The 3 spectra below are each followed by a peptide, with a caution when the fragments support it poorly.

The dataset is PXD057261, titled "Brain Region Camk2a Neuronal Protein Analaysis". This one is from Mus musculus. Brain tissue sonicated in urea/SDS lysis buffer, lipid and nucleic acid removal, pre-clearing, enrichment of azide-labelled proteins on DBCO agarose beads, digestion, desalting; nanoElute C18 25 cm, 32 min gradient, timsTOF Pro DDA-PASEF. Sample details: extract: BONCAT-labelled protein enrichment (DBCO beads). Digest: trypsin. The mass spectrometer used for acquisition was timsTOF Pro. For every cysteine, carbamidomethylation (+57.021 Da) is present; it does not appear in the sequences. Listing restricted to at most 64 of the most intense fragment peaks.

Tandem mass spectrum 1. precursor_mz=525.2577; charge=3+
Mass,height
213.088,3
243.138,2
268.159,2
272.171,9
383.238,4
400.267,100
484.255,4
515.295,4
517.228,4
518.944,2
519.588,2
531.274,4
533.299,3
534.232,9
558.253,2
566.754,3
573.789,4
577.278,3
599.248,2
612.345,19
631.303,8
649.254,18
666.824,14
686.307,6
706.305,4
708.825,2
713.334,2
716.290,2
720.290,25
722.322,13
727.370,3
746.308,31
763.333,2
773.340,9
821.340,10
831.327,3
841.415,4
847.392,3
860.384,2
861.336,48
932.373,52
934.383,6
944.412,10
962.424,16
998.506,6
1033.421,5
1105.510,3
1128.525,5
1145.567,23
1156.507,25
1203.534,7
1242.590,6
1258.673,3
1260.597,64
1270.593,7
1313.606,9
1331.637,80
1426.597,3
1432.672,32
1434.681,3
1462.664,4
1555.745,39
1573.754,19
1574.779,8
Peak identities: 213.088: internal DP, 243.138: b2, 383.238: y3-NH3, 400.267: y3, 515.295: y4, 519.588: prec-NH3 3+, 534.232: internal DFRD, 558.253: b5-H2O, 612.345: y5, 727.370: y6, 847.392: b7, 944.412: b8-H2O, 962.424: b8, 998.506: y8, 1128.525: y9-NH3, 1145.567: y9, 1156.507: b10-H2O, 1242.590: y10-H2O, 1260.597: y10, 1313.606: y11-H2O, 1331.637: y11, 1432.672: y12, 1573.754: prec
Match: [Formyl]-LTADFRDDPDPRK (fair, 75%); else LT[Formyl]ADFRDDPDPRK (speculative, 5%)
The site of the modification is ambiguous.

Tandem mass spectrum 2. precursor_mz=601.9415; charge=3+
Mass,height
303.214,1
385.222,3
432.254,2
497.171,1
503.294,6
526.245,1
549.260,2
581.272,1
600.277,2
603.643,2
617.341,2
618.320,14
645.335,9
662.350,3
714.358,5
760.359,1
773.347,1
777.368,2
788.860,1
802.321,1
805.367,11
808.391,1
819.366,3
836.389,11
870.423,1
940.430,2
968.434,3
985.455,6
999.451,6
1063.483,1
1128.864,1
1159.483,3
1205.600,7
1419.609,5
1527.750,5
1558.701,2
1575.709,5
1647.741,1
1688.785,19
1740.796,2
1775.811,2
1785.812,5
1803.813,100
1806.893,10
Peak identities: 303.214: y2, 385.222: b3, 432.254: y3, 503.294: y4, 617.341: a5, 618.320: y5, 645.335: b5, 777.368: a6, 805.367: b6, 819.366: y6-NH3, 836.389: y6, 940.430: a7, 968.434: b7, 999.451: y7, 1159.483: y8, 1419.609: y10, 1575.709: y11, 1688.785: y12, 1803.813: prec
Match: DIRPYCYW[Dioxidation]DAEKR (good, 90%)
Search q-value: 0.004

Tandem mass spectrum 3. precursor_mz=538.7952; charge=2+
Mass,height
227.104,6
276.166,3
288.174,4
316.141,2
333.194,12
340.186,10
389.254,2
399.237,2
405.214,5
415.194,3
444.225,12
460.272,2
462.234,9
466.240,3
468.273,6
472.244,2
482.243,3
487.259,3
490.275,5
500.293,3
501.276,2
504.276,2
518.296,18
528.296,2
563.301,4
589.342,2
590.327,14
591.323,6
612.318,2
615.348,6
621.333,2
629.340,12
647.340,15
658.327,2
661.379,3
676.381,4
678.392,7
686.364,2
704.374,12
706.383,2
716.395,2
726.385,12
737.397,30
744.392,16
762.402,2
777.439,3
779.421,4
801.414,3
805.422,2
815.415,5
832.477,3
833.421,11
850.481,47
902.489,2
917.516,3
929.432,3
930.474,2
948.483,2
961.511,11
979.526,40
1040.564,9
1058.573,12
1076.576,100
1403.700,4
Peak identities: 227.104: b2, 333.194: y2, 340.186: b3, 389.254: internal LFK, 405.214: internal FKE, 444.225: y3-H2O, 462.234: y3, 487.259: b4, 518.296: internal ELFK, 590.327: y4, 615.348: b5, 716.395: a6, 726.385: b6-H2O, 737.397: y5, 744.392: b6, 832.477: y6-H2O, 850.481: y6, 930.474: b7, 961.511: y7-H2O, 979.526: y7, 1076.576: prec
Match: PELFKEWK (firm, 99%)
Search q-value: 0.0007
Termini: one end was not made by the enzyme